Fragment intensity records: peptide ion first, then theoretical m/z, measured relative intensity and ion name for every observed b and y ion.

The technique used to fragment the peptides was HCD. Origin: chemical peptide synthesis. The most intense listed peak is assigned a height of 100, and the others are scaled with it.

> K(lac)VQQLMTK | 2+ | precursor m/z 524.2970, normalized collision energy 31
147.113	73	y1
248.160	100	y2
300.192	22	b2
335.200	5	b5^2+
379.201	29	y3
428.250	13	b3
492.285	27	y4
556.309	9	b4
620.344	12	y5
669.393	12	b5
748.402	71	y6
800.433	1	b6
847.471	30	y7

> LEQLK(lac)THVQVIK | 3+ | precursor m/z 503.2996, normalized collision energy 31
147.113	100	y1
243.134	58	b2
244.166	6	y4^2+
260.197	32	y2
359.265	11	y3
362.229	4	y6^2+
371.193	40	b3
412.753	9	y7^2+
484.277	5	b4
487.324	17	y4
512.811	43	y8^2+
569.353	20	y9^2+
586.392	12	y5
633.382	21	y10^2+
697.904	6	y11^2+
723.451	7	y6
785.440	1	b6
824.499	33	y7
1024.615	14	y8
1137.699	3	y9
1248.695	3	b10

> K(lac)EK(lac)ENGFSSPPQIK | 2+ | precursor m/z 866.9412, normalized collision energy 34
147.113	14	y1
330.166	40	b2
485.308	29	y4
530.282	47	b3
582.361	100	y5
659.325	11	b4
669.393	21	y6
756.425	16	y7
960.515	33	y9
1074.558	27	y10
1203.600	25	y11
1403.717	14	y12

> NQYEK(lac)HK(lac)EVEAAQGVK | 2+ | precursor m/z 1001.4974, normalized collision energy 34
147.113	42	y1
243.109	100	b2
303.203	55	y3
406.172	32	b3
431.261	30	y4
502.298	29	y5
535.215	18	b4
573.336	20	y6
601.278	16	b8^2+
634.336	12	y11^2+
650.812	11	b9^2+
702.378	33	y7
715.333	17	b10^2+
734.394	11	y12^2+
801.446	22	y8
872.390	23	b6
880.447	20	y14^2+
930.489	27	y9
1130.605	40	y10
1201.548	37	b8
1267.664	49	y11
1300.617	15	b9
1467.780	21	y12
1596.823	15	y13

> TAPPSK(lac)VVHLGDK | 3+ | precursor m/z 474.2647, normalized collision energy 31
147.113	42	y1
173.092	56	b2
262.140	18	y2
270.145	3	b3
285.156	1	y5^2+
319.161	16	y3
334.690	6	y6^2+
367.198	6	b4
384.224	5	y7^2+
454.230	1	b5
484.282	7	y8^2+
527.798	7	y9^2+
569.304	9	y5
576.325	90	y10^2+
580.327	2	b11^2+
624.851	100	y11^2+
654.346	1	b6
668.373	12	y6
767.441	8	y7
967.557	6	y8
1054.589	3	y9
1151.642	8	y10

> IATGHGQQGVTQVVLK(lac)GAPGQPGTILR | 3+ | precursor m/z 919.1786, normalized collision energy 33
175.119	6	y1
185.128	1	b2
286.176	1	b3
288.203	3	y2
328.708	1	y6^2+
343.198	1	b4
401.287	2	y3
425.712	2	b9^2+
469.775	8	y9^2+
475.246	4	b10^2+
480.257	2	b5
502.335	1	y4
505.293	1	y10^2+
525.770	5	b11^2+
537.278	1	b6
559.356	1	y5
589.799	18	b12^2+
639.333	22	b13^2+
656.409	32	y6
665.337	4	b7
688.868	3	b14^2+
745.410	1	b15^2+
784.468	3	y7
793.395	5	b8
841.489	7	y8
850.417	5	b9
938.542	100	y9
949.485	16	b10
1009.579	13	y10
1050.533	6	b11
1066.600	73	y11
1178.591	12	b12
1266.716	21	y12
1277.660	15	b13
1376.728	12	b14
1379.801	17	y13
1478.869	7	y14
1489.812	12	b15
1577.937	1	y15
1689.928	1	b16
1746.950	1	b17
1817.987	3	b18

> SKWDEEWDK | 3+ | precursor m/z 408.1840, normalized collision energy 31
147.113	99	y1
201.610	2	b3^2+
216.134	44	b2
224.613	7	y3^2+
262.140	83	y2
289.134	1	y4^2+
323.645	7	b5^2+
402.214	18	b3
448.219	100	y3
504.209	2	y7^2+
517.241	39	b4
568.256	16	y8^2+
577.262	41	y4
646.283	15	b5
706.304	9	y5
775.326	4	b6
821.331	6	y6
1007.411	5	y7

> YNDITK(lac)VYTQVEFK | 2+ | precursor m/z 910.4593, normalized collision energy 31
147.113	21	y1
278.114	31	b2
294.181	19	y2
393.140	100	b3
423.224	9	y3
506.225	11	b4
522.292	13	y4
607.327	8	y9^2+
650.351	9	y5
751.398	16	y6
807.388	4	b6
837.406	1	b13^2+
906.457	2	b7
914.462	40	y7
1013.530	30	y8
1069.520	1	b8
1170.568	3	b9
1213.646	12	y9
1298.626	1	b10
1314.694	38	y10
1427.778	2	y11
1542.805	4	y12
1656.848	1	y13

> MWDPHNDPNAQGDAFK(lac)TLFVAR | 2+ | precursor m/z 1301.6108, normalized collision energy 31
175.119	19	y1
246.156	8	y2
345.224	11	y3
492.293	9	y4
530.207	3	b4
605.377	5	y5
667.266	9	b5
781.309	2	b6
853.947	2	y15^2+
896.336	34	b7
906.541	8	y7
993.388	2	b8
1037.011	2	y18^2+
1053.609	2	y8
1085.537	100	y19^2+
1107.431	5	b9
1124.646	3	y9
1143.051	4	y20^2+
1178.468	3	b10
1214.555	7	b21^2+
1706.886	16	y15
1935.956	1	y17

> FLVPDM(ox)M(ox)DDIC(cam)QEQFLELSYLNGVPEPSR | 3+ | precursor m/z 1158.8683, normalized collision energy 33
175.119	26	y1
261.160	29	b2
359.204	34	y3
360.228	12	b3
428.220	6	y8^2+
488.246	6	y4
585.299	100	y5
741.389	9	y7
855.432	26	y8
866.379	6	b7
968.516	20	y9
1131.579	19	y10
1209.517	11	b10
1218.611	25	y11
1331.695	11	y12
1460.738	10	y13
1573.822	6	y14